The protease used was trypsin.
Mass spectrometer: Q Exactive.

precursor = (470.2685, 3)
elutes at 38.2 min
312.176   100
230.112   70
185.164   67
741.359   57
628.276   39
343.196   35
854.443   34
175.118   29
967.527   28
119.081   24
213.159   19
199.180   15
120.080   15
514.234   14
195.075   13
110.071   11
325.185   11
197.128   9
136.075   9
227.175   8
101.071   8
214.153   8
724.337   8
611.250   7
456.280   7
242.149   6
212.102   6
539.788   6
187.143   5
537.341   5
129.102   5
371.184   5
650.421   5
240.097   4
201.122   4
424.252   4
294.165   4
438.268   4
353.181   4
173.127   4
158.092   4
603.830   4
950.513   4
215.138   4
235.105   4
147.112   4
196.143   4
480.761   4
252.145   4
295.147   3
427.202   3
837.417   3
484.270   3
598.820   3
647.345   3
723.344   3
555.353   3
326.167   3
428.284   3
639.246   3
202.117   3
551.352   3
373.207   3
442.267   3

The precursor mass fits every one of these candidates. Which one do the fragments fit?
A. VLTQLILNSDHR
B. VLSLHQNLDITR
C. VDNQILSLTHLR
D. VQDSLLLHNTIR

Option A.

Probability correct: 99%
Labelled peaks: [(312.176, "y2"), (230.112, "int TQ"), (185.164, "a2"), (741.359, "y6"), (628.276, "y5"), (343.196, "int LTQ"), (854.443, "y7"), (175.118, "y1"), (967.527, "y8"), (213.159, "b2"), (199.180, "int LI-28"), (514.234, "y4"), (110.071, "imm. H"), (325.185, "int LTQ-18"), (197.128, "int LT-18"), (227.175, "int LI"), (101.071, "imm. Q"), (214.153, "int QL-28"), (724.337, "y6-17"), (611.250, "y5-17"), (456.280, "int LTQL"), (242.149, "int QL"), (212.102, "int TQ-18"), (539.788, "y9-17^2"), (187.143, "int LT-28"), (537.341, "b5-18"), (371.184, "y6^2"), (650.421, "b6-18"), (424.252, "b4-18"), (294.165, "y2-18"), (158.092, "y1-17"), (215.138, "int LT"), (295.147, "y2-17"), (427.202, "y3"), (837.417, "y7-17"), (484.270, "y8^2"), (598.820, "y10^2"), (723.344, "y6-18"), (202.117, "int TQ-28"), (442.267, "b4")]